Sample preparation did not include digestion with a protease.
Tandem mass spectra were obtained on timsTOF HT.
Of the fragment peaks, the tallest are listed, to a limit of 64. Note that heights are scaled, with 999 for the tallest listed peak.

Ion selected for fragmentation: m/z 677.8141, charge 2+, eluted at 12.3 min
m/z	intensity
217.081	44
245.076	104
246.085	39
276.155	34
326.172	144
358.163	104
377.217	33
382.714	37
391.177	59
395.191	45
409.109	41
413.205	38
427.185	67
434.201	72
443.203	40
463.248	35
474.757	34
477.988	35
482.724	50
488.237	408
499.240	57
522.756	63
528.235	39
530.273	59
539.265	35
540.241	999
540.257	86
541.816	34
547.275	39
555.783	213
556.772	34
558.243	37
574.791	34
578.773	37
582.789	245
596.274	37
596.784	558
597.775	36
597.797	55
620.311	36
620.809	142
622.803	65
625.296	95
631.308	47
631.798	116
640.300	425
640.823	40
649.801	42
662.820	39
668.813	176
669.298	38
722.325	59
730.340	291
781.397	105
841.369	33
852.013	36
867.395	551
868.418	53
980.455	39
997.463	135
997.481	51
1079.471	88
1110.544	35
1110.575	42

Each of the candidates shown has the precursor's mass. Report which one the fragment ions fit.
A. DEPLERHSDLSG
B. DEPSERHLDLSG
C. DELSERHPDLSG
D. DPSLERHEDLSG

The peptide is DELSERHPDLSG (C). Matched b and y ions by option: 11 for A, 11 for B, 20 for C and 9 for D.

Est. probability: 99%
Peak annotations: y3 +LSG = 276.155, y4 +D = 391.177, y5 +P = 488.237, y6 +H = 625.296, y7 +R = 781.397, y9 +SE = 997.463, y9^2+ = 499.240, y10 +L = 1110.544, y10^2+ = 555.783, y11^2+ +E = 620.311, b2 +DE = 245.076, b3 +L = 358.163, b6 +SER = 730.340, b7 +H = 867.395, b7^2+ = 434.201, b8^2+ +P = 482.724, b9 +D = 1079.471, b9^2+ = 540.241, b10^2+ +L = 596.784, b11^2+ +S = 640.300, y9-NH3 = 980.455, y10-NH3^2+ = 547.275, b4-H2O = 427.185, b11-NH3^2+ = 631.798, a2 = 217.081, precursor-H2O^2+ = 668.813, precursor-NH3^2+ = 669.298, internal-PDL = 326.172, internal-PDLS = 413.205